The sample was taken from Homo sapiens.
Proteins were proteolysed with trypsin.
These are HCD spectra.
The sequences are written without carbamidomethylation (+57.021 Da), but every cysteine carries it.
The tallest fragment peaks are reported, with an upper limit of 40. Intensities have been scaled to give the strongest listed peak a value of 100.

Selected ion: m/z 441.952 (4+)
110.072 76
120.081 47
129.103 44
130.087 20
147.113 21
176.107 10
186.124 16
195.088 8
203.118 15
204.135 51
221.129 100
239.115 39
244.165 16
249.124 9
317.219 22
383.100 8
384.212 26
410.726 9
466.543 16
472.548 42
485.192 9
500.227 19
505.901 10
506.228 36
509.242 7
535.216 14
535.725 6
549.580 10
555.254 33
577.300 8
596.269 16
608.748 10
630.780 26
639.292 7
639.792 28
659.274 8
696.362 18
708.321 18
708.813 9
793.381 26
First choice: TFTHSSSSHSQ(deam)EMLGK
Certainty: 99%
Not ruled out: none found
Mods: deamidation on Q11 | Chemical formula: C73H113N21O28S | Calculated mass: 1763.7785 Da | Explained intensity: 78% | Bond coverage: 12 of 15 | Taxon: Homo sapiens
Fragment assignments: 110.072 -> imm H; 120.081 -> imm F; 129.103 -> y1-H2O; 130.087 -> y1-NH3; 147.113 -> y1; 186.124 -> y2-H2O; 204.135 -> y2; 221.129 -> a2; 239.115 -> internal TH; 249.124 -> b2; 317.219 -> y3; 472.548 -> y13+++; 500.227 -> y9-H2O++; 506.228 -> y14+++; 509.242 -> y9++; 555.254 -> y15+++; 577.300 -> y5; 596.269 -> y11++; 630.780 -> y12-H2O++; 639.792 -> y12++; 659.274 -> b12++; 708.321 -> y13++; 793.381 -> y7